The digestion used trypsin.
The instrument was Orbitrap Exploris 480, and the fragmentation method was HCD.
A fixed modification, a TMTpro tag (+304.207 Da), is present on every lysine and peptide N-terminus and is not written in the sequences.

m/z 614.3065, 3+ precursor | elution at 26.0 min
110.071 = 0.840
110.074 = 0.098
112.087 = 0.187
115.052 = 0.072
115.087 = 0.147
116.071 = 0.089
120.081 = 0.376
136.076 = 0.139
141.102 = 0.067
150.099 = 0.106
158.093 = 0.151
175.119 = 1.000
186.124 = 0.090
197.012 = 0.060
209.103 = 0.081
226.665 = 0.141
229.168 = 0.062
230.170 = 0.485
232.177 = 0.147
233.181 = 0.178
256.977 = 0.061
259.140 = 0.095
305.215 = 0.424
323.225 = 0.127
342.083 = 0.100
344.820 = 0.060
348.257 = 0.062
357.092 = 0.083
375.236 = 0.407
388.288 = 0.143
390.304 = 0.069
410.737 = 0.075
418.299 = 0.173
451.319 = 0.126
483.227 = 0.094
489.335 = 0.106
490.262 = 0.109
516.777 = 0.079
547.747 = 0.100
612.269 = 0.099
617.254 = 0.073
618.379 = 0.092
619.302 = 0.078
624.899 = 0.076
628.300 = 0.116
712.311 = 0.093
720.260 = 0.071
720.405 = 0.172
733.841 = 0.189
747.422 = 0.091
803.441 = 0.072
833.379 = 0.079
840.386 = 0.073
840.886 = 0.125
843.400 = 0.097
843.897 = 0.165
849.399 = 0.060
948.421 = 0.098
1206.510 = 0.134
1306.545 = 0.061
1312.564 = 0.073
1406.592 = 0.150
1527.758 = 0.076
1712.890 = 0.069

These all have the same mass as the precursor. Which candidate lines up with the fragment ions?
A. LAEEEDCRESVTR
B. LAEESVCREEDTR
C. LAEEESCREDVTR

Choose C, LAEEESCREDVTR.

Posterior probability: 0.99
Peak assignments:
- 175.119: y1
- 305.215: intact tag
- 375.236: y3
- 733.841: b10 2+
- 112.087: R-NH3 immonium
- 418.299: b1
- 158.093: y1-NH3
- 1406.592: y12-NH3
- 1206.510: y10-NH3
- 490.262: y4
- 489.335: b2
- 547.747: y9 2+
- 612.269: y10 2+
- 948.421: y8-NH3
- 259.140: y2-NH3
- 483.227: y8 2+
- 712.311: y12 2+
- 618.379: b3
- 747.422: b4
- 619.302: y5
- 390.304: a1